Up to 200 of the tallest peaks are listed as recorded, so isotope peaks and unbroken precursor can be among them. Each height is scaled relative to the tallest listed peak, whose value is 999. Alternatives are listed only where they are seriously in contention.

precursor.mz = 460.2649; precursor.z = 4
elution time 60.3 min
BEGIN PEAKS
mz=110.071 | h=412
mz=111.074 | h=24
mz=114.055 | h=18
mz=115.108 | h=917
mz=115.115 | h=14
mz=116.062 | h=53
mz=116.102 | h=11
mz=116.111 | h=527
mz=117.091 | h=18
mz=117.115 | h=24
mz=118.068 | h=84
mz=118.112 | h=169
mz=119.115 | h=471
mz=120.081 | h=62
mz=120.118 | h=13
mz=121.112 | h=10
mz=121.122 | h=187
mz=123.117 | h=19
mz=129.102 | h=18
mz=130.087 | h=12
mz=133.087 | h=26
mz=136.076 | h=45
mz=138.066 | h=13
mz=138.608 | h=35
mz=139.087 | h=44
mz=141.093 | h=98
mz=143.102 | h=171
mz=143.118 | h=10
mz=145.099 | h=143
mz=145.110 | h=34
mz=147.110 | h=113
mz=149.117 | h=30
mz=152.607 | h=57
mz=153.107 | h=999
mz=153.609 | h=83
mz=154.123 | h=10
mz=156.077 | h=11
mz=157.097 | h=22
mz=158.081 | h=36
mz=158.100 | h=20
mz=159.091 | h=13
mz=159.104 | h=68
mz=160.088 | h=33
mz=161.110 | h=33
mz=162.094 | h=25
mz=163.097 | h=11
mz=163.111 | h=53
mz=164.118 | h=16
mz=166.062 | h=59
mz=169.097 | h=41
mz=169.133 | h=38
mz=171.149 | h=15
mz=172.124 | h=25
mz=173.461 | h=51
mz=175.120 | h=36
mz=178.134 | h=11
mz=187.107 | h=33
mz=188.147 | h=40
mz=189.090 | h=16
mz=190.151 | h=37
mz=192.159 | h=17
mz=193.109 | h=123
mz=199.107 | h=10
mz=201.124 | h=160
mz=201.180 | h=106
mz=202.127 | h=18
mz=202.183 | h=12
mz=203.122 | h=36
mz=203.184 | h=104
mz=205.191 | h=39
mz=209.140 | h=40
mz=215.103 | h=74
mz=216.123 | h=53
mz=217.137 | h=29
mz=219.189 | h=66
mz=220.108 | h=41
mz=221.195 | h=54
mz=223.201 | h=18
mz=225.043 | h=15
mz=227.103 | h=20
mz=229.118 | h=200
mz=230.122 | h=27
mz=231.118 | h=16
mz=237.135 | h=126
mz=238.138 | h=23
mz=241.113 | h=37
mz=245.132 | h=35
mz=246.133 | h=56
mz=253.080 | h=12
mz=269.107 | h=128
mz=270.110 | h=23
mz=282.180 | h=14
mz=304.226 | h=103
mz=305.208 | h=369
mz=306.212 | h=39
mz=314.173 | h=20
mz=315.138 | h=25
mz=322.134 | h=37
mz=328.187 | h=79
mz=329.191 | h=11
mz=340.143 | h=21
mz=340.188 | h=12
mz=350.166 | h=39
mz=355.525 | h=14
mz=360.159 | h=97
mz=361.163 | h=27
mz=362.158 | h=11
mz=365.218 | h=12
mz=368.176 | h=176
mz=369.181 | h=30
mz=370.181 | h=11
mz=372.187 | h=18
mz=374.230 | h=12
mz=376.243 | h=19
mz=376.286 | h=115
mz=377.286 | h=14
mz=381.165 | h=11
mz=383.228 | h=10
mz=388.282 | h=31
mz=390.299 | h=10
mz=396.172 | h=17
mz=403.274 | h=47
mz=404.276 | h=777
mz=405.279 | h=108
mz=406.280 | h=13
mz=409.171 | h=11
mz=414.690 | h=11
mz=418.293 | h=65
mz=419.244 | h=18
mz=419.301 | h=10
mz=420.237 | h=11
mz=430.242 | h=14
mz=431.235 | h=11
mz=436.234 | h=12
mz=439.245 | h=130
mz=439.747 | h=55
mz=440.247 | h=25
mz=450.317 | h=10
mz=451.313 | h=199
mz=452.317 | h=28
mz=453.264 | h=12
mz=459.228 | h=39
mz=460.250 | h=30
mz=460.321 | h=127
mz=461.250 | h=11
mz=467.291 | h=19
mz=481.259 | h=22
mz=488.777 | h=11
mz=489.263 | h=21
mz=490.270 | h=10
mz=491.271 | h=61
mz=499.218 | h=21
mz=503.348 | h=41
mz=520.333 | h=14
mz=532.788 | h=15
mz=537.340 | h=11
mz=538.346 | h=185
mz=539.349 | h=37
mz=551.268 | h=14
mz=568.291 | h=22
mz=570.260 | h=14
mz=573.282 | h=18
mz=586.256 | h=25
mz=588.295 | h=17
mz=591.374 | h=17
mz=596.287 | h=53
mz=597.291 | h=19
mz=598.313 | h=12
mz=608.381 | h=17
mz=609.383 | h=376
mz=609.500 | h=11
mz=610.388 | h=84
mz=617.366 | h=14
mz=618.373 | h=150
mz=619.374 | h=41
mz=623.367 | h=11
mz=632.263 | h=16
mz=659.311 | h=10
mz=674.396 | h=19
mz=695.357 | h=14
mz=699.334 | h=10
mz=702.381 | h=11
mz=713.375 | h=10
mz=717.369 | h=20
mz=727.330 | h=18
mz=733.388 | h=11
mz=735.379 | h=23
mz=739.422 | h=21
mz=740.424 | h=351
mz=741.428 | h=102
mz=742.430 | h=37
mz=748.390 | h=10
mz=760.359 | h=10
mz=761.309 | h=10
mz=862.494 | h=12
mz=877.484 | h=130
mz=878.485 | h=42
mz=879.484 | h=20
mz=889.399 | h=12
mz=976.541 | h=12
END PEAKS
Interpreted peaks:
451.313: y1
538.346: y2
609.383: y3
740.424: y4
877.484: y5
439.245: y5^2
976.541: y6
488.777: y6^2
404.276: b1
503.348: b2
618.373: b3
862.494: b5
520.333: y2-H2O
591.374: y3-H2O
430.242: y5-H2O^2
376.286: a1
328.187: VDL internal
340.143: HMA internal
360.159: DLM internal
368.176: MVH internal
459.228: VDLM internal
481.259: LMVH internal
110.071: immonium H
115.108: tag reporter
115.115: tag reporter
116.102: tag reporter
116.111: tag reporter
117.115: tag reporter
118.112: tag reporter
119.115: tag reporter
120.118: tag reporter
121.112: tag reporter
121.122: tag reporter
111.074: immonium H+i
329.191: VDL internal+i
361.163: DLM internal+i
369.181: MVH internal+i
370.181: MVH internal+2i
377.286: a1+i
405.279: b1+i
406.280: b1+2i
439.747: y5^2+i
440.247: y5^2+2i
452.317: y1+i
539.349: y2+i
610.388: y3+i
619.374: b3+i
741.428: y4+i
742.430: y4+2i
878.485: y5+i
879.484: y5+2i
First choice: (+304.21)-VVDLMVHMASK(+304.21)
Estimated confidence: secure, 99%
Mods: an iTRAQ 8-plex tag on the N-terminus and an iTRAQ 8-plex tag on K11
Elemental formula: C67[13C]14H140N20[15N]2O21S2
Theoretical neutral mass: 1837.0415 Da
Mass error: -6.0 ppm
Explained intensity: 50%
Order not shown by the fragments: L4-M5

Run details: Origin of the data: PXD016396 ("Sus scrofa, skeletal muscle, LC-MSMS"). The material is from Sus scrofa domesticus. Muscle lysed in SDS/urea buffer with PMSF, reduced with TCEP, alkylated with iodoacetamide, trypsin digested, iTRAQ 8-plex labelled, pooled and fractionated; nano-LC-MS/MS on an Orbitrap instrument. Digest: trypsin. Fragmentation: HCD; instrument: Orbitrap Fusion.